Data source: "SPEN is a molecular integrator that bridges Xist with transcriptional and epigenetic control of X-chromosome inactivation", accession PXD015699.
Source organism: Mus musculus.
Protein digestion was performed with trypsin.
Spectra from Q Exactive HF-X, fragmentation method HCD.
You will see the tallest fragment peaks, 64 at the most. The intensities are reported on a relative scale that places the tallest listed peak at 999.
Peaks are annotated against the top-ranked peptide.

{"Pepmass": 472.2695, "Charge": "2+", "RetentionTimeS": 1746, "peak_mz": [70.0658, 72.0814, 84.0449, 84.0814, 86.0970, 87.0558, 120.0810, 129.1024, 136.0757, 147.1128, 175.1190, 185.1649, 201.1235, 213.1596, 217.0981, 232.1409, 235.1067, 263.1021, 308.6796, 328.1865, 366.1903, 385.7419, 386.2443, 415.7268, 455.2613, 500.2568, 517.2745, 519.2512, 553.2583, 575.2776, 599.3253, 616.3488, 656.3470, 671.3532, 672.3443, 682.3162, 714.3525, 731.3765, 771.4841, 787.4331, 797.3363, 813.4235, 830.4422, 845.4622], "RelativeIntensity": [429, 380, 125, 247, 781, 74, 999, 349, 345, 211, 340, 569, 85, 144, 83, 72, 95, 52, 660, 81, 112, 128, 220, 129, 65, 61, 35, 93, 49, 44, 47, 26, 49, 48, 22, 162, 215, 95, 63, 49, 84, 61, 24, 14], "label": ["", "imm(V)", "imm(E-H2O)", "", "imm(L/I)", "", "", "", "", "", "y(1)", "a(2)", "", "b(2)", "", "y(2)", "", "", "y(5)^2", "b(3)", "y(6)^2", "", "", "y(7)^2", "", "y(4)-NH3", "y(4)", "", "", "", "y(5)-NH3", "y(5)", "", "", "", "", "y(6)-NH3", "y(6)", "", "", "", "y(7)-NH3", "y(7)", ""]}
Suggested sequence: LVDVERGR (confidence 0.99)
Molecular formula: C39H70N14O13
Precursor mass error: -0.2 ppm
Backbone bonds with an ion: 6 of 7
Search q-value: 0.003
Protein: U1 small nuclear ribonucleoprotein 70 kDa (Snrnp70, Q62376)
Residues: 175-182
Neutral mass: 942.524 Da
Termini: one end was not made by the enzyme
Order not shown by the fragments: E5-R6